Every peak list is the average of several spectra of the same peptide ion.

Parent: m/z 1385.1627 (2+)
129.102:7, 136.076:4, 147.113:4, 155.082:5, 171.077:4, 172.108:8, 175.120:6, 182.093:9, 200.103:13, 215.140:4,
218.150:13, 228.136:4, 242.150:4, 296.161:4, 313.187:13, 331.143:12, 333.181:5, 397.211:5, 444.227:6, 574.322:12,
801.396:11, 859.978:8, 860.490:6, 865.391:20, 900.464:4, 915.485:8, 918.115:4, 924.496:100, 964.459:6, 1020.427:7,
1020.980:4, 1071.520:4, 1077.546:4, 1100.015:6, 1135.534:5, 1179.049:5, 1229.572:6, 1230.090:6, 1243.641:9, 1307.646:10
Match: QAITSAGTGC[+57.0215]MAALDAERYLDGLADAK
Probability correct: 0.60
Peak identities:
| m/z | ion |
|---|---|
| 218.150 | y2 |
| 200.103 | b2 |
| 313.187 | b3 |
| 574.322 | y6 |
| 182.093 | b2-H2O |
| 172.108 | a2 |
| 129.102 | y1-H2O |
| 397.211 | b4-NH3 |
| 333.181 | y3 |
| 296.161 | b3-NH3 |
| 147.113 | y1 |
| 136.076 | imm. Y |
| 242.150 | GLA internal |

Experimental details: Sample: Escherichia coli. The spectra were recorded with HCD fragmentation.